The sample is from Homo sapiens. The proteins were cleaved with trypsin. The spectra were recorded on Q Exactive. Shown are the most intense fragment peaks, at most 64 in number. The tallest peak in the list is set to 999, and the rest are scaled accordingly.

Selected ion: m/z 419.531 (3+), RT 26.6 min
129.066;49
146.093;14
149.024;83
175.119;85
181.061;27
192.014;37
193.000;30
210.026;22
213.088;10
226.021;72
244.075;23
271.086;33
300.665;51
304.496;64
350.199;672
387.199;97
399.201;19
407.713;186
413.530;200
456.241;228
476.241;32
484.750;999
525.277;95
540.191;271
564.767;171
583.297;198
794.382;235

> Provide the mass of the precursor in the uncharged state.
In daltons, 1255.571, from (m/z − 1.00728) × 3.

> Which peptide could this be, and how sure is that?
QC(cam)GPDVGRPDR
Confidence: very strong, 99%
Alternative assignments: none

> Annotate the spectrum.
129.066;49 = ?
146.093;14 = ?
149.024;83 = ?
175.119;85 = y1
181.061;27 = ?
192.014;37 = ?
193.000;30 = ?
210.026;22 = ?
213.088;10 = int(PD)
226.021;72 = ?
244.075;23 = ?
271.086;33 = b2-18
300.665;51 = y5^2+
304.496;64 = y8^3+
350.199;672 = y6^2+
387.199;97 = y3
399.201;19 = y7-17^2+
407.713;186 = y7^2+
413.530;200 = prec-18^3+
456.241;228 = y8^2+
476.241;32 = y9-17^2+
484.750;999 = y9^2+
525.277;95 = int(PDVGR)
540.191;271 = b5-18
564.767;171 = y10^2+
583.297;198 = y5-17
794.382;235 = ?